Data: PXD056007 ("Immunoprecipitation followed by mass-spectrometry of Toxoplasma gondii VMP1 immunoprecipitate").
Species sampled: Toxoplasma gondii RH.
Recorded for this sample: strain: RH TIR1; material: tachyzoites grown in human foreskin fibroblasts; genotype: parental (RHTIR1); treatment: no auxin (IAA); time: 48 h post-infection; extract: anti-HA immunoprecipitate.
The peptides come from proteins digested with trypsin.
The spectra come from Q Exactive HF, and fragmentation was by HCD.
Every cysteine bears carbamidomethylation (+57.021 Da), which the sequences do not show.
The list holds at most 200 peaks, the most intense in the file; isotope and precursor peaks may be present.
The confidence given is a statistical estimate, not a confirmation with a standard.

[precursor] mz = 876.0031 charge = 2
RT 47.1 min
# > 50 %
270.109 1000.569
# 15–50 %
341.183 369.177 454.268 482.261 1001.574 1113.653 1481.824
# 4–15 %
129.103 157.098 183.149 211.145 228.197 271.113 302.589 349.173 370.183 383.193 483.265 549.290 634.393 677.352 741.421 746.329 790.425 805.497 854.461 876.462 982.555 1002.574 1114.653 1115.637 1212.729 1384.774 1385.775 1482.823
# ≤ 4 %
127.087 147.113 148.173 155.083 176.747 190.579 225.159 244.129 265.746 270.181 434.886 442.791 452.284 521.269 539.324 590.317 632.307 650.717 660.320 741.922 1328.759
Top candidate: GVLPGDVLPLLQSISDK
ID confidence: near certain, 99%
PTMs: none | Molecular formula: C79H135N19O25 | Theoretical neutral mass: 1749.9877 Da | Mass error: +2.3 ppm | Cleavages seen: 11 of 16 | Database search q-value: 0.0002 | Measured neutral mass: 1749.992 Da | Order taken from the database: G1-V2, G5-D6, P9-L10, S13-I14, S15-D16
Peaks accounted for: {"147.113": "y1", "349.173": "y3", "549.290": "y5", "677.352": "y6", "790.425": "y7", "1000.569": "y9", "1113.653": "y10", "1212.729": "y11", "1384.774": "y13", "1481.824": "y14", "741.421": "y14(2+)", "157.098": "b2", "270.181": "b3", "244.129": "y2-18", "660.320": "y6-17", "982.555": "y9-18", "521.269": "b6-18", "129.103": "a2", "127.087": "internal-PG-28", "155.083": "internal-PG", "183.149": "internal-LP-28", "211.145": "internal-LP", "270.109": "internal-PGD", "369.177": "internal-PGDV", "383.193": "internal-LPGD", "482.261": "internal-PGDVL", "539.324": "internal-PLLQS", "271.113": "internal-PGD+i", "370.183": "internal-PGDV+i", "483.265": "internal-PGDVL+i", "741.922": "y14(2+)+i", "1001.574": "y9+i", "1002.574": "y9+2i", "1114.653": "y10+i", "1385.775": "y13+i", "1482.823": "y14+i"}